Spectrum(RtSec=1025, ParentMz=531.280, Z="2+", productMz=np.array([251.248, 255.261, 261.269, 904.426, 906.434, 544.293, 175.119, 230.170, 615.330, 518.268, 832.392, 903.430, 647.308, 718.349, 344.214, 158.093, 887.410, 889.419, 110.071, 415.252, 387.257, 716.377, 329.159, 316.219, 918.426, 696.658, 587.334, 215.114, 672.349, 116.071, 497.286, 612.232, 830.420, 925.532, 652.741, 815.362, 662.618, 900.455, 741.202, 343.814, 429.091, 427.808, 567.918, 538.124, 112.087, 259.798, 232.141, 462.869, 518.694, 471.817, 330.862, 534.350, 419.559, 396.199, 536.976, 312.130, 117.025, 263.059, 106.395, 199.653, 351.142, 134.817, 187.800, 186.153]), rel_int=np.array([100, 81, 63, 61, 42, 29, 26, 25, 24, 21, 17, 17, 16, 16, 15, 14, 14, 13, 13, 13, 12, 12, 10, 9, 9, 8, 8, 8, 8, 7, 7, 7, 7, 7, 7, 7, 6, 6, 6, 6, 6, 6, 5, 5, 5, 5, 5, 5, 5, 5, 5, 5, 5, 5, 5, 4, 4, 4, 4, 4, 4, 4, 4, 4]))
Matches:
1. [TMT6plex]-NAEATNGR (prob. 99%)
Modified residues: a TMT 6/10/11-plex tag on the N-terminus; Theoretical neutral mass: 1060.5464 Da; Protein match: Uncharacterized protein (MGAL_10B057091, A0A8B6FCV1); Species: Mytilus galloprovincialis
Fragment matches: 112.087 -> Imm-R-NH3 | 158.093 -> y1-NH3 | 175.119 -> y1 | 215.114 -> y2-NH3 | 230.170 -> whole tag | 232.141 -> y2 | 316.219 -> a1 | 329.159 -> y3-NH3 | 344.214 -> b1 | 387.257 -> a2 | 415.252 -> b2 | 518.268 -> y5 | 544.293 -> b3 | 587.334 -> a4 | 615.330 -> b4 | 647.308 -> y6 | 716.377 -> b5 | 718.349 -> y7 | 830.420 -> b6

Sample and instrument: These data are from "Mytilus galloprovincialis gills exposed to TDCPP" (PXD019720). The sample under study is from Mytilus galloprovincialis. Sample details: run type: fraction series; material: gills; mixed conditions: control, solvent control (acetone) and TDCPP 10 µg/L at 7 and 28 days; extract: high pH reversed-phase peptide fraction; fraction: fraction 1. Digestion of the proteins employed trypsin. The data come from LTQ Orbitrap Elite.